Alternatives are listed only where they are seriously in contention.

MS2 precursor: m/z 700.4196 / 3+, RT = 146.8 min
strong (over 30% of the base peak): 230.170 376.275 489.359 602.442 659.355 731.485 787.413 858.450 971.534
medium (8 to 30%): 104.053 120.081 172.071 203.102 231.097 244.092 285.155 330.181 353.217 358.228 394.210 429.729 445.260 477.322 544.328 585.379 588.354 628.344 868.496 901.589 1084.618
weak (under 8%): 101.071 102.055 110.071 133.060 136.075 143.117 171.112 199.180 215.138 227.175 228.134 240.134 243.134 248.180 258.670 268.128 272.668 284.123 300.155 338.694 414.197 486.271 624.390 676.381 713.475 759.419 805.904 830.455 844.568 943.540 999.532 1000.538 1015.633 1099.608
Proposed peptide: (tmt)-QSVDQALLNGLELLK(tmt) 0.99
Modifications: a TMT 6/10/11-plex tag on the N-terminus and a TMT 6/10/11-plex tag on K15 | Molecular formula: C88[13C]8H165N21[15N]2O28 | Theoretical neutral mass: 2098.2403 Da | Explained intensity: 69% | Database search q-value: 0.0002 | Source protein: Dystonin (Dst, Q91ZU6) | Residues: 5487-5501
Fragment annotation:
mz,ion
101.071,imm. Q
102.055,imm. E
143.117,GL-28 internal
171.112,GL internal
172.071,NG internal
199.180,LL-28 internal
215.138,LE-28 internal
227.175,LL internal
228.134,LN internal
230.170,cleaved tag
243.134,LE internal
244.092,DQ internal
285.155,LNG internal
300.155,GLE internal
358.228,b1
376.275,y1
414.197,VDQA internal
445.260,b2
489.359,y2
544.328,b3
602.442,y3
659.355,b4
713.475,y4-18
731.485,y4
759.419,a5
787.413,b5
830.455,a6
844.568,y5
858.450,b6
901.589,y6
943.540,a7
971.534,b7
1015.633,y7
1084.618,b8
Probable co-eluting peptide: (tmt)-LLEPADMVLLSVPDK(tmt) [z=3] - b3 585.379, y3 588.354, b6 868.496, b7 999.532

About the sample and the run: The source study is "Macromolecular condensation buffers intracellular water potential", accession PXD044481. Sample from Mus musculus. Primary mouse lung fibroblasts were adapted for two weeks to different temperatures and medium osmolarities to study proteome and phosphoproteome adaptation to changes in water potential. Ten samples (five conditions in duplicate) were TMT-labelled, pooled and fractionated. Enzyme used for proteolysis: trypsin. Instrument: Q Exactive; fragmentation: HCD.